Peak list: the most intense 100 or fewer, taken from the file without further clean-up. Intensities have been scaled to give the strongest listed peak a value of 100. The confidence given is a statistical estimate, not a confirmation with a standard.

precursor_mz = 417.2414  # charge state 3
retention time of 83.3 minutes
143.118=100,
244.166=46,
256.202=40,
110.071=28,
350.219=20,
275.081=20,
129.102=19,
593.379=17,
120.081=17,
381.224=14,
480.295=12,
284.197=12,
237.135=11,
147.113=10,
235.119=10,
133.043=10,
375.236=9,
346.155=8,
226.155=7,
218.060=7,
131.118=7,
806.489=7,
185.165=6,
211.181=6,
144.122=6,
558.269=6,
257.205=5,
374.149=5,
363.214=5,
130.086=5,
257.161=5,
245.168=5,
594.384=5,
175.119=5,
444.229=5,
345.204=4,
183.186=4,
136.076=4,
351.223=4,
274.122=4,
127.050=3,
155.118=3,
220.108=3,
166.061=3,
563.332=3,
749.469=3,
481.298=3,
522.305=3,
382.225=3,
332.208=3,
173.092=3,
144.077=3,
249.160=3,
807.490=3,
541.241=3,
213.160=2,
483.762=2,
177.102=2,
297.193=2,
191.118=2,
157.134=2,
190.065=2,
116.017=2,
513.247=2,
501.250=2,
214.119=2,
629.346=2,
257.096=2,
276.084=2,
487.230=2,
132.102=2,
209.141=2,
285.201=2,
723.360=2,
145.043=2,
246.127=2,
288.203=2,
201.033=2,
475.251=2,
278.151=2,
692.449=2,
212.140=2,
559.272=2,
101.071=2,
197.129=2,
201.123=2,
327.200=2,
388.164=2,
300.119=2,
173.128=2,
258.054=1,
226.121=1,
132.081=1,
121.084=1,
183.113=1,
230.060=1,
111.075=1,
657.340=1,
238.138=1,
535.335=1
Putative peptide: [Carbamidomethyl]-LLC[Carbamidomethyl]GGVLVHPK
Certainty: 75%
Close rivals: anything else (25%)
Fragment assignments:
147.113: y1
244.166: y2
381.224: y3
191.118: y3^2
480.295: y4
593.379: y5
297.193: y5^2
692.449: y6
749.469: y7
375.236: y7^2
806.489: y8
483.762: y9^2
284.197: b2
444.229: b3
501.250: b4
558.269: b5
657.340: b6
129.102: y1-18
130.086: y1-17
226.155: y2-18
363.214: y3-18
475.251: y9-17^2
143.118: a1
256.202: a2
629.346: a6
185.165: internal VL-28
190.065: internal C[Carbamidomethyl]G-28
209.141: internal VH-28
213.160: internal VL
214.119: internal GGV
218.060: internal C[Carbamidomethyl]G
235.119: internal HP
237.135: internal VH
246.127: internal LC[Carbamidomethyl]-28
274.122: internal LC[Carbamidomethyl]
275.081: internal C[Carbamidomethyl]GG
327.200: internal GGVL
350.219: internal LVH
374.149: internal C[Carbamidomethyl]GGV
388.164: internal LC[Carbamidomethyl]GG
110.071: imm H
133.043: imm C(cam)
111.075: imm H+i
144.122: a1+i
238.138: internal VH+i
245.168: y2+i
257.205: a2+i
276.084: internal C[Carbamidomethyl]GG+i
285.201: b2+i
351.223: internal LVH+i
382.225: y3+i
481.298: y4+i
559.272: b5+i
594.384: y5+i
807.490: y8+i

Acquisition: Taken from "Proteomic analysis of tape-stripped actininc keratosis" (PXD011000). Sample origin: Homo sapiens. The sample: material: skin stratum corneum (tape strip); clinical group: actinic keratosis lesion. Protease for the digest: trypsin. Measured on Q Exactive (HCD).